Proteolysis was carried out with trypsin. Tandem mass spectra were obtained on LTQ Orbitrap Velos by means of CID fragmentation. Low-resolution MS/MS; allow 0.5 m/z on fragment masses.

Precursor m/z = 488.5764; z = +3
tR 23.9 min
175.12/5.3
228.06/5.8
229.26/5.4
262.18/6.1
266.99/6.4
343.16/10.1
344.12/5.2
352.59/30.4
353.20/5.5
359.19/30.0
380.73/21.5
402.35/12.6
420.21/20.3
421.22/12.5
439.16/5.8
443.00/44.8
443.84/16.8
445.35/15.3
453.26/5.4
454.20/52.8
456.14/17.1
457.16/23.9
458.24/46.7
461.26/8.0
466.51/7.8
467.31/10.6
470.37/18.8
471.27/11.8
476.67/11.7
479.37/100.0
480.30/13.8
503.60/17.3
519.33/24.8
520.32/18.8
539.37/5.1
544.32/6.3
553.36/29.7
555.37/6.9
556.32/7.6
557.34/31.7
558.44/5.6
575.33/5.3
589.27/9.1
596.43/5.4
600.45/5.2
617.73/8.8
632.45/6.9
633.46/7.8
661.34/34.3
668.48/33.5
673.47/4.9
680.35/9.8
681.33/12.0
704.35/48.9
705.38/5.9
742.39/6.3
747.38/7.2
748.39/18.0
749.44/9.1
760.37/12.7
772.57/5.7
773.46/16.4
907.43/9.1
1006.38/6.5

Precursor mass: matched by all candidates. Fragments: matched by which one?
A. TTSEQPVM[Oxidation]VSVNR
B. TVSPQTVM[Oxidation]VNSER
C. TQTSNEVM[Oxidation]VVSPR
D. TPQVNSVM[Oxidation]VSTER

Option: C; peptide: TQTSNEVM[Oxidation]VVSPR.

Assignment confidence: 99%
Labelled peaks: y1 175.12, y6²⁺ 352.59, y3 359.19, b7²⁺ 380.73, y7²⁺ 402.35, b8-H2O²⁺ 445.35, b8²⁺ 454.20, y4 458.24, b9²⁺ 503.60, y5-H2O 539.37, b10-H2O²⁺ 544.32, b10²⁺ 553.36, y5 557.34, y5 M+1 558.44, y11²⁺ 617.73, b6 661.34, y6 704.35, y6 M+1 705.38, b7-H2O 742.39, b7 760.37, b8 907.43, b9 1006.38